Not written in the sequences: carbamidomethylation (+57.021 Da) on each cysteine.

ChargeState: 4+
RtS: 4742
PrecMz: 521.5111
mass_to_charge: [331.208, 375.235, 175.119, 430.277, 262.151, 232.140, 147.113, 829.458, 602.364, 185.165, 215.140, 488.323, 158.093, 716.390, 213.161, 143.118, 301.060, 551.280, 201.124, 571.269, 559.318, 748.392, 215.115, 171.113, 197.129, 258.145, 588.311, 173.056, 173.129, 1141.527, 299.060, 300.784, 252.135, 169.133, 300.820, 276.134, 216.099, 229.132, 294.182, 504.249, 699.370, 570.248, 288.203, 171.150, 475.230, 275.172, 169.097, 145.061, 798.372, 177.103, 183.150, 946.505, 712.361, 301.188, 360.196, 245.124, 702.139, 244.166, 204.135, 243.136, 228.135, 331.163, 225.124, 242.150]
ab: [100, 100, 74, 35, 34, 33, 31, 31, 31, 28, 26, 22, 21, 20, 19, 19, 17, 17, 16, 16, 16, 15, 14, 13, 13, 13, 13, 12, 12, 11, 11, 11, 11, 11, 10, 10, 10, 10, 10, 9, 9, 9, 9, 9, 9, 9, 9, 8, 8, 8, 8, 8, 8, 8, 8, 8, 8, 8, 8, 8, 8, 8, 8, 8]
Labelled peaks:
- 331.208: y3
- 175.119: y1
- 430.277: y4
- 232.140: y2
- 158.093: y1-NH3
- 571.269: b9(2+)
- 559.318: y5
- 215.115: y2-NH3
- 1141.527: b9
- 331.163: b3
Peptide candidates:
1. SDKW(diox)IDIHNPATNEVVGR, speculative

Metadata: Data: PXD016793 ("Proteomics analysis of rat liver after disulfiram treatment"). Species of origin: Rattus norvegicus. Recorded for this sample: strain: Sprague-Dawley; material: liver; treatment: none (standard diet alone); dose: 0 mg/kg body weight; medium: standard diet; time: 12 weeks. Digestion of the proteins employed trypsin. MS instrument: Q Exactive | fragmentation: HCD.